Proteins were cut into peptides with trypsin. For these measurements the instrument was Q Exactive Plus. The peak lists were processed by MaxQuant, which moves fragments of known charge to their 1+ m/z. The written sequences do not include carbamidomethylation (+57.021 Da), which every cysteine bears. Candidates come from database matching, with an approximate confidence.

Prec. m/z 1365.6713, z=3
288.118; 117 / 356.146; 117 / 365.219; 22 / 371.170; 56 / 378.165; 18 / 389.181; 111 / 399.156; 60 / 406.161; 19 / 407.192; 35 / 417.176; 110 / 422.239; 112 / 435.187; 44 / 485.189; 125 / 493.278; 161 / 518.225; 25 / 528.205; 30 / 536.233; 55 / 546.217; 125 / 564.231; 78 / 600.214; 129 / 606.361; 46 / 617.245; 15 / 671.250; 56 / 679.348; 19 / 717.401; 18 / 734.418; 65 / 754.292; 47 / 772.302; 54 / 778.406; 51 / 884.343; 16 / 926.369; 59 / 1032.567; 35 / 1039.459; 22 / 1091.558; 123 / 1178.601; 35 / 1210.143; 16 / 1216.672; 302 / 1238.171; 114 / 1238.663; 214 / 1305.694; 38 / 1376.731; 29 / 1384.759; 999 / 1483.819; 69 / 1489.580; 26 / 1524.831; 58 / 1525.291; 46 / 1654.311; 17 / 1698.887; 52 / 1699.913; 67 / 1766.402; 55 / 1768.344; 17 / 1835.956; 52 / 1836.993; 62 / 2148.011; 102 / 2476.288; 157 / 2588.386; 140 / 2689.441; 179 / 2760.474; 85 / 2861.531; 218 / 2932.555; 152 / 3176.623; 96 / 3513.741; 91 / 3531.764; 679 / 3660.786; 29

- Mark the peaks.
  365.22,y3
422.24,y4
493.28,y5
606.36,y6
734.42,y7
1032.57,y10
1216.67,y12
1384.76,y14
1483.82,y15
1698.89,y17
1835.96,y18
1238.17,y25++
2588.39,y26
2689.44,y27
2760.47,y28
2861.53,y29
2932.56,y30
3176.62,y32
3531.76,y35
1766.40,y35++
3660.79,y36
288.12,b3
435.19,b4
564.23,b5
717.40,y7-NH3
3513.74,y35-H2O
417.18,b4-H2O
546.22,b5-H2O
772.30,b7-H2O
1489.58,b14-H2O
407.19,a4
536.23,a5
356.15,internal-EPE
378.17,internal-TFE
485.19,internal-EPEE
600.21,internal-PEEED
671.25,internal-PEEEDA
1238.66,y25++ isotope

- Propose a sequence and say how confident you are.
  EGTFEPEEEDATATIGGAQVQVHSQVPAPSGQIQIAGFAK [99%]

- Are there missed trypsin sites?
  None were missed.

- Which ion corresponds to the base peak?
  The signal at m/z 1384.759 corresponds to y14, namely the last 14 residues (PAPSGQIQIAGFAK), charge 1+.